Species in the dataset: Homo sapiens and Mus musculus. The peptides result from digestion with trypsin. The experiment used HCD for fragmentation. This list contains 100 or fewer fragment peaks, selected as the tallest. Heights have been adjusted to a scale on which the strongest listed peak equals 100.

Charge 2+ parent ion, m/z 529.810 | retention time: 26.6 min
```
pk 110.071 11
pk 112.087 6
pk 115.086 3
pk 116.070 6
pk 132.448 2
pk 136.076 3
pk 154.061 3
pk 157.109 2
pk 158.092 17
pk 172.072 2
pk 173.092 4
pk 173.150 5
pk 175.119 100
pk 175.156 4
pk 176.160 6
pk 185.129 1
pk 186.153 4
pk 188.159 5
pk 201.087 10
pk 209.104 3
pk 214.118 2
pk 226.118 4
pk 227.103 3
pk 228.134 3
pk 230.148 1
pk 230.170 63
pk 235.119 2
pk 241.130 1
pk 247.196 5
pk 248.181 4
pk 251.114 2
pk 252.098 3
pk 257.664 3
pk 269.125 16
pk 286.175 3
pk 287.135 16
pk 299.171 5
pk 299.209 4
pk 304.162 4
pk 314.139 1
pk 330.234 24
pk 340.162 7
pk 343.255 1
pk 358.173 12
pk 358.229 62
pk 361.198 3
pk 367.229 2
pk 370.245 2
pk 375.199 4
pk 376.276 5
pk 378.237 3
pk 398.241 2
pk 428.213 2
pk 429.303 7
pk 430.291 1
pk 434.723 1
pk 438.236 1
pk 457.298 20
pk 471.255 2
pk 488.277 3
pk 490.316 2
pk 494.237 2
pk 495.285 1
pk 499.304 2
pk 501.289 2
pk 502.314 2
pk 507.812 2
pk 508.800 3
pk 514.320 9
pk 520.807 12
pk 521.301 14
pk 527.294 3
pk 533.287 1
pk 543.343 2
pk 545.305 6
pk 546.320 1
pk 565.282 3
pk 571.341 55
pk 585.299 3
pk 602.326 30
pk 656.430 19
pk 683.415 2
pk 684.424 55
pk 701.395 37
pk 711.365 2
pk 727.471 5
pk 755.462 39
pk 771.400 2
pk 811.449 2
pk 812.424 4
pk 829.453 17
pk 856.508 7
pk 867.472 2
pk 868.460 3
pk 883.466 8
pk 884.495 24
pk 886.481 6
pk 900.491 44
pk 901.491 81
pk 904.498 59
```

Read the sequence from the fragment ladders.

For precursor m/z 529.810 and charge 2+: neutral mass 1057.605 Da.

In the y series, reading runs from the C-terminus and begins at water plus a proton (19.018):
y1 175.119: +156.101 = R
y2 304.162: +129.043 = E
y3 375.199: +71.037 = A
y5 545.305: +170.106 = a gap that fits A + V, or G + L/I (order open)
y6 602.326: +57.021 = G
y7 701.395: +99.069 = V
The gap from the last y ion to the whole peptide (MH+) is 357.22, which corresponds to Q with the terminal +229.16

b series read N-terminus first; origin at a proton (1.007):
b1 358.229: +357.222 = Q with the terminal +229.16
b2 457.298: +99.069 = V
b3 514.320: +57.022 = G
b4 571.341: +57.021 = G
b5 684.424: +113.083 = L/I
b6 755.462: +71.038 = A
Interval from the last b ion to the full peptide (MH+ less H2O): 285.14 = a gap that fits E + R, or V + W (order open)

Calculated mass 1057.608 Da; matched peptide [TMT6plex]-QVGGLAER. These steps cannot tell L from I.

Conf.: 99%
Ion assignments: y1 175.119, whole tag 230.170, b1 358.229, b4 571.341, b5 684.424, b6 755.462, y7 701.395, y6 602.326, a1 330.234, b2 457.298, a5 656.430, y1-NH3 158.092, y2-NH3 287.135, parent-NH3 2+ 521.301, parent-H2O 2+ 520.807, y3-NH3 358.173, int(AE) 201.087, b3 514.320, a2 429.303, immonium R-NH3 112.087, y5 545.305, int(GGLA) 299.171, a6 727.471, y2 304.162, int(AE-CO) 173.092, y3 375.199, y6-NH3 585.299, int(GGL) 228.134, y5-H2O 527.294, y1-H2O 157.109, y4-NH3 471.255, b7-NH3 867.472, a4 543.343, int(VGG) 214.118, int(LA) 185.129